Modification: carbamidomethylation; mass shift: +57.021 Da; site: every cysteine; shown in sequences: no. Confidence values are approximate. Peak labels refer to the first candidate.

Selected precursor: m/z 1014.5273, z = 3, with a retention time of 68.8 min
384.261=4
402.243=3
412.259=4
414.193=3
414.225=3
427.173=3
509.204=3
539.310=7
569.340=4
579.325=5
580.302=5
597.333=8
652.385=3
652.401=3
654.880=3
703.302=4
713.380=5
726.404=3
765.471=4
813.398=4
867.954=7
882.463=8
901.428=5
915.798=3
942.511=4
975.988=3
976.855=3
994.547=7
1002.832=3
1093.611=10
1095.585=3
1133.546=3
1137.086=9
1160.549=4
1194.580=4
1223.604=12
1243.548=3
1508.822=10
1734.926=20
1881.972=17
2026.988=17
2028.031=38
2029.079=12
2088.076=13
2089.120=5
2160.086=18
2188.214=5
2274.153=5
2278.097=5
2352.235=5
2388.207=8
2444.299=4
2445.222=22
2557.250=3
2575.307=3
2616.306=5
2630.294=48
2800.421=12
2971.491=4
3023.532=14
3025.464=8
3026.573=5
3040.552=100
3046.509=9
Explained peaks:
384.26: a5
402.24: y3
412.26: b5
539.31: y4
569.34: a7
579.33: b7-H2O
580.30: b7-NH3
597.33: b7
652.39: y5
726.40: y13++
765.47: y6
867.95: y16++
882.46: b10
994.55: y8
1093.61: y9
1137.09: y20++
1508.82: y14
1734.93: y16
1881.97: y17
2029.08: y18
2160.09: y19
2388.21: y21
2445.22: y22
2630.29: y24
2800.42: y26
Likeliest peptide: AGLGLGQGDLMFFPEGGSLTVNDIIHNIR
Reliability: secure, 99%
Mods: none
Precursor error: +5.3 ppm
Matched intensity: 44%
Cleavages seen: 17 of 28
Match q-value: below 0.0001
Source protein: Serine hydrolase (D1632_05160, A0A3M7LEA2)
Species: Chryseobacterium nematophagum
Precursor neutral mass: 3040.560 Da
Order not fixed by the main ion series: A1-L3, G4-L5, G6-Q7, P14-E15, G17-T20, N22-D23, N27-R29

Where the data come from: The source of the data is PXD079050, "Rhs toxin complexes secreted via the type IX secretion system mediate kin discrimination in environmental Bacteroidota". Sampled organism(s): Chryseobacterium nematophagum. The sample: material: culture supernatant (secreted proteins); time: overnight culture; extract: TCA precipitation. Digestion was done with trypsin. Spectrometer: timsTOF HT.